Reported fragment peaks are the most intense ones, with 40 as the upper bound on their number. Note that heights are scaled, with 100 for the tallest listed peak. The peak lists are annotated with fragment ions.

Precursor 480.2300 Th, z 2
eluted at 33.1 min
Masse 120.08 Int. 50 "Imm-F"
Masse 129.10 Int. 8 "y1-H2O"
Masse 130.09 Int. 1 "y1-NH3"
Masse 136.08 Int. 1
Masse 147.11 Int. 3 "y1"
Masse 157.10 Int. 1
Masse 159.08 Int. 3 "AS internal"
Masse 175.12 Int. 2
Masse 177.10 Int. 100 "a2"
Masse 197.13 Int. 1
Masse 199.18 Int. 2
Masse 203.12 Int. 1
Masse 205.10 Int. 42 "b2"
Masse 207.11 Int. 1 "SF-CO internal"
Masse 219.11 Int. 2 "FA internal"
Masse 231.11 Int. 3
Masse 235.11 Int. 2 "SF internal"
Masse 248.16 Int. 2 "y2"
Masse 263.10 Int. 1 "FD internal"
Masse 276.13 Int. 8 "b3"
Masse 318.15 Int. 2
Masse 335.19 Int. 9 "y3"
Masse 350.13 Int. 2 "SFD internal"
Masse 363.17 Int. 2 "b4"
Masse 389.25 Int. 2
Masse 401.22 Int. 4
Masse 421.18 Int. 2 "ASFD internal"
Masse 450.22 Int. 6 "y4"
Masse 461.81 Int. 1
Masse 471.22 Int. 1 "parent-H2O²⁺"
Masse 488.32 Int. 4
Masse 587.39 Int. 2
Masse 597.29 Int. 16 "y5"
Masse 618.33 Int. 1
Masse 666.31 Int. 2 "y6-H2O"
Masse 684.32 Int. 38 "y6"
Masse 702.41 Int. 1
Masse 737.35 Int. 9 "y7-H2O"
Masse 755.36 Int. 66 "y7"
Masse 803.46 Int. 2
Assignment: GFASFDSTK (almost certain)
Formula: C43H62N10O15
Precursor mass error: +6.1 ppm
Bonds covered: 7 of 8
From protein: U4/U6.U5 small nuclear ribonucleoprotein 27 kDa protein (SNRNP27, Q8WVK2)
Location: 108-116
Measured neutral mass: 958.445 Da
Stretches of unproven order: G1-F2

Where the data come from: Species sampled: Homo sapiens. Fragmentation was done with HCD.